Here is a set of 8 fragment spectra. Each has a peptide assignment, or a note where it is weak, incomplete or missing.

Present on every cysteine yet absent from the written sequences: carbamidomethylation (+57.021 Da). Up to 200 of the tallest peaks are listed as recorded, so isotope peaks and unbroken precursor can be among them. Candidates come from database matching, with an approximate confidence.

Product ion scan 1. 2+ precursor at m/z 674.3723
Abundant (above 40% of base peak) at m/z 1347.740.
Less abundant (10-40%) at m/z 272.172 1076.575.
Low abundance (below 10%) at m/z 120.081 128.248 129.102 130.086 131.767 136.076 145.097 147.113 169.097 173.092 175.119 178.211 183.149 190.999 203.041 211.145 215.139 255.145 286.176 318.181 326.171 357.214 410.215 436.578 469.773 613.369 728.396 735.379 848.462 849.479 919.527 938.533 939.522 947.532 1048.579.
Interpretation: unassigned

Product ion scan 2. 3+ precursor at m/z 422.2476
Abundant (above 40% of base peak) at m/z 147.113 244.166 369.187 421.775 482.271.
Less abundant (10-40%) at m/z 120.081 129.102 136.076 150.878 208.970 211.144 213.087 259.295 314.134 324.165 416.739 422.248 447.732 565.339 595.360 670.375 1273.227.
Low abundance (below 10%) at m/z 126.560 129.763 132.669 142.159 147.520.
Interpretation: RPDLLPDTLPK, good, 95%
Mods: none
Precursor error: +1.8 ppm
Intensity explained: 64%
Bond coverage: 5 of 10
Order not shown by the fragments: R1-D3, P6-L9
Interpreted peaks:
| m/z | ion |
|---|---|
| 129.102 | y1-H2O |
| 147.113 | y1 |
| 211.144 | internal LP |
| 213.087 | internal PD |
| 244.166 | y2 |
| 314.134 | internal PDT |
| 369.187 | b3 |
| 422.248 | prec³⁺ |
| 482.271 | b4 |
| 595.360 | b5 |
| 670.375 | y6 |

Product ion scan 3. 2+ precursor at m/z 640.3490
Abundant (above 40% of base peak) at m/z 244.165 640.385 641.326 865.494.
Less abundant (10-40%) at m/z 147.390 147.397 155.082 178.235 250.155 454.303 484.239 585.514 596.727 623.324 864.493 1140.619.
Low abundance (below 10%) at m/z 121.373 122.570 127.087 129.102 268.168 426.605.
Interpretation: unassigned

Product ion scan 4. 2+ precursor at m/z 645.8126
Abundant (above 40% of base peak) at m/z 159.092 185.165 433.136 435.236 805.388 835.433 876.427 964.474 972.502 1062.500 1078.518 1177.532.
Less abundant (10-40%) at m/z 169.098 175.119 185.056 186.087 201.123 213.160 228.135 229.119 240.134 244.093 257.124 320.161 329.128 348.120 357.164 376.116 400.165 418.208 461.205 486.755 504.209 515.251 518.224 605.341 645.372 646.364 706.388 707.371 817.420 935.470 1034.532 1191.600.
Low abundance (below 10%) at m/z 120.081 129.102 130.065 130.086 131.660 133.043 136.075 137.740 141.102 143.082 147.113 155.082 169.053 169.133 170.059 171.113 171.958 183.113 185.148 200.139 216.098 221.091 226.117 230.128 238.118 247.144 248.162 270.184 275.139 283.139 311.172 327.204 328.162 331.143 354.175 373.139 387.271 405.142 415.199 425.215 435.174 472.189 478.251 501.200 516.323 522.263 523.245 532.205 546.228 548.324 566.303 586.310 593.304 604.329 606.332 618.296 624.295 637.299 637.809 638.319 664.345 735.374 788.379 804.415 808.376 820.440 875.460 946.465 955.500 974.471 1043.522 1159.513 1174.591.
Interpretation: IDWACEELVR, good, 95%
Mods: only the fixed ones
Precursor error: +2.5 ppm
Intensity explained: 26%
Bond coverage: 6 of 9
Taxon: Trichoplusia ni
Order not shown by the fragments: C5-E7, L8-V9
Interpreted peaks:
| m/z | ion |
|---|---|
| 133.043 | imm. C(cam) |
| 159.092 | imm. W |
| 175.119 | y1 |
| 201.123 | a2 |
| 229.119 | b2 |
| 387.271 | y3 |
| 415.199 | b3 |
| 523.245 | y8-NH3²⁺ |
| 532.205 | internal CEEL |
| 637.299 | prec-NH3²⁺ |
| 805.388 | y6 |
| 876.427 | y7 |
| 1062.500 | y8 |
| 1159.513 | y9-H2O |
| 1177.532 | y9 |

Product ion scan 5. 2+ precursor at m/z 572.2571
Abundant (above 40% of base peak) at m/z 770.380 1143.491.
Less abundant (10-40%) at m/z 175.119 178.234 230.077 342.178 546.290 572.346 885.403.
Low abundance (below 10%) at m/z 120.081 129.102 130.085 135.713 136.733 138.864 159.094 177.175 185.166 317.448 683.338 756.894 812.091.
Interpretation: unknown

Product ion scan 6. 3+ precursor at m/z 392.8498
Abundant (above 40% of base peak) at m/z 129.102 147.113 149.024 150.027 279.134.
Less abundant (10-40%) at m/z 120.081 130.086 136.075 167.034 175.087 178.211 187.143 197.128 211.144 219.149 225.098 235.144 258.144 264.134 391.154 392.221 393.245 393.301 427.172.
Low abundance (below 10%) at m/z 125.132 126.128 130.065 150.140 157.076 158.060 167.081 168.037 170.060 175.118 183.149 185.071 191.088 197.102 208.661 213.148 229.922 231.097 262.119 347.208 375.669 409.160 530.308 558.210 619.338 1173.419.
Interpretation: no confident match

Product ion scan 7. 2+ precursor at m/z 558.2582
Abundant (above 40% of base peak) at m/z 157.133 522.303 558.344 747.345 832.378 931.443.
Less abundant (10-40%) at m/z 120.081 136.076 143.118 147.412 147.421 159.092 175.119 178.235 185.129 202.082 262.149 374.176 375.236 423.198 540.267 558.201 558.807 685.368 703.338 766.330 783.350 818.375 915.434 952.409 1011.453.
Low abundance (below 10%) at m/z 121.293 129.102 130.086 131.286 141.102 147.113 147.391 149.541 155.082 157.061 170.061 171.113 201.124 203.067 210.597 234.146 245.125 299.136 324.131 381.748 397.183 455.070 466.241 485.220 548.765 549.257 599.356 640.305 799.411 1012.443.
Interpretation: DSNNYFISR, firm, 98%
Mods: none
Precursor error: -2.2 ppm
Intensity explained: 18%
Bond coverage: 7 of 8
Taxon: Trichoplusia ni
Order not shown by the fragments: D1-S2
Interpreted peaks:
| m/z | ion |
|---|---|
| 120.081 | imm. F |
| 136.076 | imm. Y |
| 175.119 | y1 |
| 203.067 | b2 |
| 245.125 | y2-NH3 |
| 262.149 | y2 |
| 375.236 | y3 |
| 522.303 | y4 |
| 549.257 | prec-H2O²⁺ |
| 685.368 | y5 |
| 799.411 | y6 |

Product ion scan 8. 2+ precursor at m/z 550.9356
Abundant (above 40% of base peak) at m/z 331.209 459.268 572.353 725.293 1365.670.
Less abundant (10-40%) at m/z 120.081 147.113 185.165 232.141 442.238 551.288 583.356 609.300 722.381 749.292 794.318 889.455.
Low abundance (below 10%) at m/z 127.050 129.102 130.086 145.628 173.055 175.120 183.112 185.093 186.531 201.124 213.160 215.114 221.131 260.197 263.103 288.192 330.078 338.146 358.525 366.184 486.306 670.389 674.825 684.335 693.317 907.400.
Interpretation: none found

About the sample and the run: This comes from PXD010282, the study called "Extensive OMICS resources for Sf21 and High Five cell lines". The study's record names Spodoptera frugiperda and Trichoplusia ni. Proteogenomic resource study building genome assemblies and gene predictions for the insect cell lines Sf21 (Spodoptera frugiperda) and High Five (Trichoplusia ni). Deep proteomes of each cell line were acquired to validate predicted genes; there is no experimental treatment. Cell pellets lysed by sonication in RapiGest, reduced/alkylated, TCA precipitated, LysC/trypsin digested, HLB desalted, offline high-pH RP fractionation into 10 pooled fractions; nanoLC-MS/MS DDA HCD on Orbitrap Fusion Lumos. The proteins underwent trypsin digestion. Multiply charged fragments may be listed at their singly charged m/z, since the data were charge-deconvoluted.